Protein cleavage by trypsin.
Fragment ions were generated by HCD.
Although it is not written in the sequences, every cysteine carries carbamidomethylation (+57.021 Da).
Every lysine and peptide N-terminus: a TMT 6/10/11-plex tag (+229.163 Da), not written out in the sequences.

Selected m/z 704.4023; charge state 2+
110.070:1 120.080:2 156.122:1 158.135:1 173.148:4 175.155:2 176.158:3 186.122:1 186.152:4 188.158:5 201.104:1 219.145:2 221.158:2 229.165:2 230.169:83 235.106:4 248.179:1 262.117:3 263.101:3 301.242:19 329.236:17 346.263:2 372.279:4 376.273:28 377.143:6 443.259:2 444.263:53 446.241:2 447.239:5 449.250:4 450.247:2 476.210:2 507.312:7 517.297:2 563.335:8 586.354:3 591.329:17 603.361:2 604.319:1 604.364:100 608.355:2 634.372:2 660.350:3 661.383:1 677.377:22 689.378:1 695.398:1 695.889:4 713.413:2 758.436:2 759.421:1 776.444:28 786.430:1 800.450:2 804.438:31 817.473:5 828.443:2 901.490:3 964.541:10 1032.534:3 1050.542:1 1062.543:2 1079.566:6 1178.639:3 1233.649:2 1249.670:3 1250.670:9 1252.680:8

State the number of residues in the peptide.
Residue count: 8.

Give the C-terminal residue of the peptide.
Lysine, i.e. K.

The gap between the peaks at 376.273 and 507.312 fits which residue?
The gap equals 131.039 and corresponds to methionine (M), which has a residue mass of 131.040.

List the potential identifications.
VDFNVPMK, probability 99%

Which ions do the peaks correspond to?
y1 = 376.273 | y2 = 507.312 | y3 = 604.364 | y5 = 817.473 | y6 = 964.541 | y7 = 1079.566 | b1 = 329.236 | b2 = 444.263 | b3 = 591.329 | b5 = 804.438 | b6 = 901.490 | b7 = 1032.534 | y3-H2O = 586.354 | y5-NH3 = 800.450 | y7-NH3 = 1062.543 | b5-H2O = 786.430 | a1 = 301.242 | a3 = 563.335 | a5 = 776.444 | p-H2O++ = 695.398 | p-NH3++ = 695.889 | internal DF-CO = 235.106 | internal FN = 262.117 | internal DF = 263.101 | internal DFN = 377.143 | internal DFNV = 476.210 | F immonium = 120.080 | whole tag = 230.169